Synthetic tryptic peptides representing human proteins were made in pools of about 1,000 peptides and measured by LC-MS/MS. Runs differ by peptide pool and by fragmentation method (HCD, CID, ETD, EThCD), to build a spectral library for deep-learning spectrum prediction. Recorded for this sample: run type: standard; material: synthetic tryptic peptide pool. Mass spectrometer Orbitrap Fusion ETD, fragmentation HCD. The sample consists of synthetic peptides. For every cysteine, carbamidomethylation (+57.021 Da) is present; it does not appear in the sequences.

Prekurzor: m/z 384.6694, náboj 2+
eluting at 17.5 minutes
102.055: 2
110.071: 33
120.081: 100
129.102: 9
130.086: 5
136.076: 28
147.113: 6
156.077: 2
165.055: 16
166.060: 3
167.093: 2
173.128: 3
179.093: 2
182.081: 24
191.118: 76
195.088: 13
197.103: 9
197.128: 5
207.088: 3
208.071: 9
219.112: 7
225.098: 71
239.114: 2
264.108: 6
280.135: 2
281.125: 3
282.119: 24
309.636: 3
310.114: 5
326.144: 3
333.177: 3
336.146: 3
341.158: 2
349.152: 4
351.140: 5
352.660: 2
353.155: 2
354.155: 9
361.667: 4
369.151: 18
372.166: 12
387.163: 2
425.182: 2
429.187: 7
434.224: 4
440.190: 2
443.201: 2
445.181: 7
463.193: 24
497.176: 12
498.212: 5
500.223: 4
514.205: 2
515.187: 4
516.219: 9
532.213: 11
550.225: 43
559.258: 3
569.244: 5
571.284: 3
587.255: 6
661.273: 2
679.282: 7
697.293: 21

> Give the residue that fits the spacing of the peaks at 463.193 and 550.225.
Observed difference: 87.032. Matching residue: serine (S). Residue mass: 87.032.

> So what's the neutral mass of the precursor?
Using (m/z − 1.00728) × 2, the mass is 767.324 Da.

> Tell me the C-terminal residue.
Tyrosine [Y].

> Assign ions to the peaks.
182.08 = y1 +Y | 463.19 = y4 +HGS | 550.23 = y5 +S | 697.29 = y6 +F | 349.15 = y6²⁺ | 219.11 = b2 +AF | 443.20 = b4 +SH | 500.22 = b5 +G | 587.26 = b6 +S | 445.18 = y4-H2O | 532.21 = y5-H2O | 679.28 = y6-H2O | 569.24 = b6-H2O | 191.12 = a2 | 559.26 = a6 | 167.09 = int(HG-CO) | 195.09 = int(HG) | 197.10 = int(SH-CO) | 207.09 = int(SH-H2O) | 225.10 = int(SH) | 264.11 = int(SHG-H2O) | 282.12 = int(SHG) | 354.16 = int(FSH-H2O) | 369.15 = int(SHGS) | 372.17 = int(FSH) | 429.19 = int(FSHG) | 110.07 = immonium H | 120.08 = immonium F | 136.08 = immonium Y

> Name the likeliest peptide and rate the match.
{"AFSHGSY": "firm"}

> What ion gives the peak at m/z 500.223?
The annotation at m/z 500.223 is b5, which stands for the first 5 residues (AFSHG), charge 1+.

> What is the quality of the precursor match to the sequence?
Theory gives m/z 384.6692; the error is then +0.5 ppm.

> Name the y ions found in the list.
y1, y4, y5 and y6.